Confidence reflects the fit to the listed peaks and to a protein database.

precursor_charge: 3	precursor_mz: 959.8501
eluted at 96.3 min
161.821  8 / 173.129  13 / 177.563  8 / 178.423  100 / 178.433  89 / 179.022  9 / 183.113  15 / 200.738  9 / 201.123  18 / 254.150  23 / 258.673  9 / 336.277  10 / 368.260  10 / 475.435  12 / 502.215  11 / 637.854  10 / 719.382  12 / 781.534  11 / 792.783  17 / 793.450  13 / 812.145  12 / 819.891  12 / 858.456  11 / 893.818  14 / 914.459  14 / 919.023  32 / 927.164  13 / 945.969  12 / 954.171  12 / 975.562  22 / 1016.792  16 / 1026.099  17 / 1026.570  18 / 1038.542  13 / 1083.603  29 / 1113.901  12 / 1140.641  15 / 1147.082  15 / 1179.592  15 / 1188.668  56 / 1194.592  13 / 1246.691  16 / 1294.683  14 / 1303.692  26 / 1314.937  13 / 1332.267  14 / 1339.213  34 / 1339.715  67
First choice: VTAS[+27.9949]DPLDTLGSEGALSPGGVASLLRLPR
Match confidence: possible
Observed mass: 2876.528 Da
Peak assignments:
- 173.129: a2
- 183.113: b2-H2O
- 201.123: b2
- 254.150: b3-H2O
- 502.215: b5
- 919.023: y19²⁺
- 954.171: precursor-NH3³⁺
- 975.562: y20²⁺
- 1083.603: y22²⁺
- 1188.668: y24²⁺
- 1294.683: b27-H2O²⁺
- 1303.692: b27²⁺
- 1339.213: y27²⁺
- 1339.715: y27²⁺ M+1

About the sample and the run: Sample: Homo sapiens. Conditions of this sample: material: synovial fluid, immunoprecipitated; clinical group: rheumatoid arthritis. Peptides were generated by digestion with trypsin. Note that the data were acquired on Orbitrap Fusion Lumos with HCD fragmentation.